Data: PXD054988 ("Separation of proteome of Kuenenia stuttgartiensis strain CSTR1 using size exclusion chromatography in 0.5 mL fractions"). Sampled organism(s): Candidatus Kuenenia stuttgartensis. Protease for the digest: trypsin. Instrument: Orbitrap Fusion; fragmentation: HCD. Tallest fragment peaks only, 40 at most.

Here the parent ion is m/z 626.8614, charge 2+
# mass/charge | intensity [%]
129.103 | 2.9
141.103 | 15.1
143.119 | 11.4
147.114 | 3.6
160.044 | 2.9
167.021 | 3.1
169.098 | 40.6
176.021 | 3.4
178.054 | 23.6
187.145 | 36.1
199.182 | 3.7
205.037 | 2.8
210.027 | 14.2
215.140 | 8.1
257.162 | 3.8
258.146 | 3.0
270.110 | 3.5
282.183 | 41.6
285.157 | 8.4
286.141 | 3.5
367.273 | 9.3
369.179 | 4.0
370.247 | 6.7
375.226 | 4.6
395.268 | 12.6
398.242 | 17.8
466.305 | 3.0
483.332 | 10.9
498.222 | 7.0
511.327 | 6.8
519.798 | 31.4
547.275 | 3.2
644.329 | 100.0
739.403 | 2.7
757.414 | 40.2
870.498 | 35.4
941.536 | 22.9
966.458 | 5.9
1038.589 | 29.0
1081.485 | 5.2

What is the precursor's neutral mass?
Neutral mass = 2 × (m/z − 1.00728) = 1251.708 Da.

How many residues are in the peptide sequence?
The peptide has 12 residues.

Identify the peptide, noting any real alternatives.
TIPAILPGDVEK
Estimated confidence: secure, 99%

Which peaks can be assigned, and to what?
129.103 is y1-H2O | 141.103 is internal PA-CO | 147.114 is y1 | 169.098 is internal PA | 187.145 is a2 | 215.140 is b2 | 258.146 is y2-H2O | 270.110 is internal PGD | 282.183 is internal IPA | 369.179 is internal PGDV | 375.226 is y3 | 395.268 is internal IPAI | 498.222 is internal PGDVE | 519.798 is y10²⁺ | 547.275 is y5 | 644.329 is y6 | 739.403 is y7-H2O | 757.414 is y7 | 870.498 is y8 | 941.536 is y9 | 1038.589 is y10

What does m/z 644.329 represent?
At m/z 644.329 the ion is y6, which denotes the last 6 residues (PGDVEK), charge 1+.

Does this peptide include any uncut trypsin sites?
None present.

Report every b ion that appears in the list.
b2.

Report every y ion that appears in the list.
y1, y3, y5, y6, y7, y8, y9 and y10.